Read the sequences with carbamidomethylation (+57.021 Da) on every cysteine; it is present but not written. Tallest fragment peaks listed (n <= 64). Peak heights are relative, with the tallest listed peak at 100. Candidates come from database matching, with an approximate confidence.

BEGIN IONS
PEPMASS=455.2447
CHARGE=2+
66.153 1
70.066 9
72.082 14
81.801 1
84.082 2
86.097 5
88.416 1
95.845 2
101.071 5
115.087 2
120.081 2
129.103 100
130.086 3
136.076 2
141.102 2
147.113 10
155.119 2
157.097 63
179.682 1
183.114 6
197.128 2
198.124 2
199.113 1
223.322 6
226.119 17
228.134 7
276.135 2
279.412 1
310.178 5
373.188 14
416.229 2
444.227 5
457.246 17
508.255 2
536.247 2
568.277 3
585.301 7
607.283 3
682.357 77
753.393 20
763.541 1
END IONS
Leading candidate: GVAPQFYK
Probability correct: 0.99
Other possibilities: n/a
Formula: C44H64N10O11 | Calculated monoisotopic mass: 908.4756 Da | Explained intensity: 91% | Bond coverage: 6 of 7 | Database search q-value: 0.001 | Measured neutral mass: 908.475 Da
Peak labels: {"70.066": "Imm-P", "72.082": "Imm-V", "84.082": "Imm-K-NH3", "101.071": "Imm-Q", "120.081": "Imm-F", "129.103": "a2", "130.086": "y1-NH3", "136.076": "Imm-Y", "147.113": "y1", "157.097": "b2", "198.124": "int. PQ-CO", "226.119": "int. PQ", "228.134": "b3", "276.135": "int. QF", "310.178": "y2", "373.188": "int. PQF", "444.227": "int. APQF", "457.246": "y3", "536.247": "int. PQFY", "568.277": "y4-NH3", "585.301": "y4", "682.357": "y5", "753.393": "y6"}

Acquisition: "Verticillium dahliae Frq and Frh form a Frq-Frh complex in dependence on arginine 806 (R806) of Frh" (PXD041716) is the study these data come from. The material is from Verticillium dahliae JR2. Conditions of this sample: strain: JR2; material: mycelium; medium: simulated xylem medium; time: 2 days; extract: GFP pull-down eluate. Digestion was done with trypsin. Instrument used: Q Exactive HF. Peaks come from MaxQuant's processed lists, in which most multiply charged fragments are given as 1+.